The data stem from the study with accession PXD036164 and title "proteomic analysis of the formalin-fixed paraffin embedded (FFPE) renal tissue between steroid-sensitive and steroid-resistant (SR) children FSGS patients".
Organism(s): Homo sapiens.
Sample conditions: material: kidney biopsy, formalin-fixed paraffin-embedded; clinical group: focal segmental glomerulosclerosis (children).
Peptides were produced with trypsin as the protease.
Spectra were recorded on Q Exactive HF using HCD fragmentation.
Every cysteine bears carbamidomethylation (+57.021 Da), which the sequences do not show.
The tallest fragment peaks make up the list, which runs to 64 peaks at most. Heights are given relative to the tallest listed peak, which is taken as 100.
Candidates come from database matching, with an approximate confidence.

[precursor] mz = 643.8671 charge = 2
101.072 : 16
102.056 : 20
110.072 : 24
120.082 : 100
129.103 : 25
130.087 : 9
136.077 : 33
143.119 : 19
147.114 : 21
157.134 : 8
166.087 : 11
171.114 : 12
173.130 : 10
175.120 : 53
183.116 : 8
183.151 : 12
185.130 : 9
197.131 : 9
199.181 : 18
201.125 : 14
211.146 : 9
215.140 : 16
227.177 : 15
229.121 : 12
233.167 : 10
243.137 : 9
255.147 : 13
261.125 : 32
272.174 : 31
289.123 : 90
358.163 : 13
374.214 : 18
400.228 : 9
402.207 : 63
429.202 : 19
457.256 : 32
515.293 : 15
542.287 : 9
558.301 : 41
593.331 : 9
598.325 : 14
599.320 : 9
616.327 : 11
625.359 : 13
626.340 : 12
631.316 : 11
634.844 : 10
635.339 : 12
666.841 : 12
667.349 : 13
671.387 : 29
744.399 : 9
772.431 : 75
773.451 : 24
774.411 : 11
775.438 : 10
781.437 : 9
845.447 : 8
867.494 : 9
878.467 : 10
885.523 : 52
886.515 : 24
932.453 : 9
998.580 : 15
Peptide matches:
  [+27.9949]-M[+15.9949]ILLTLTGQPR, 85%
  anything else, 15%
Formula: C56H99N15O17S | Calculated monoisotopic mass: 1285.7064 Da | Precursor mass error: +10.3 ppm | Intensity explained: 53% | Bond coverage: 9 of 10 | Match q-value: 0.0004 | From protein: NADH-ubiquinone oxidoreductase chain 5 (MT-ND5, P03915) | Location: 426-436 | Measured neutral mass: 1285.720 Da | Residues whose order the peaks leave open: M1-I2
Fragment ions: 101.072 = immonium Q; 175.120 = y1+; 197.131 = int(LT-H2O); 199.181 = int(IL-CO); 215.140 = int(LT); 227.177 = int(IL); 255.147 = y2-NH3+; 261.125 = a2+; 272.174 = y2+; 289.123 = b2+; 374.214 = a3+; 400.228 = y3+; 402.207 = b3+; 457.256 = y4+; 515.293 = b4+; 558.301 = y5+; 598.325 = b5-H2O+; 616.327 = b5+; 634.844 = precursor-H2O++; 635.339 = precursor-NH3++; 671.387 = y6+; 772.431 = y7+; 867.494 = y8-H2O+; 885.523 = y8+; 998.580 = y9+